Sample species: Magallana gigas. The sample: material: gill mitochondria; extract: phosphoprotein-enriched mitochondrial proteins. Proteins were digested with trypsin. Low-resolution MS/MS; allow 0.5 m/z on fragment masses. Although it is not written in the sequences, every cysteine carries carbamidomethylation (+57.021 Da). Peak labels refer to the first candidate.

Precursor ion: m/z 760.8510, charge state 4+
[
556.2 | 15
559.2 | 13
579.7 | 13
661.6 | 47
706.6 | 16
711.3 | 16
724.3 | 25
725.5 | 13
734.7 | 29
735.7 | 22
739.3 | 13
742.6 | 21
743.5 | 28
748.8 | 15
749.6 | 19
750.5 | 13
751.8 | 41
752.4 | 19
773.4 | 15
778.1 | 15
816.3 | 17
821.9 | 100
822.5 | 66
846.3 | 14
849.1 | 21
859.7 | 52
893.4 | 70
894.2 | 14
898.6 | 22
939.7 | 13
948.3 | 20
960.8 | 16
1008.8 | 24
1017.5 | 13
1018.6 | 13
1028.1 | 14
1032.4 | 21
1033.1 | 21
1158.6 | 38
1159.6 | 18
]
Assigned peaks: y15^2 at 778.1, y21^2 at 1158.6, y22^3 +F at 821.9, y23^3 +I at 859.7, y24^3 +T at 893.4, b7 at 724.3, b6-H2O at 559.2
First choice: GAAYTIFDLM[+15.9949]EQEPHIDSSSDAGEKPSK isolated at M+1
Assignment confidence: 0.55
Observed mass: 3039.375 Da (M+1 peak)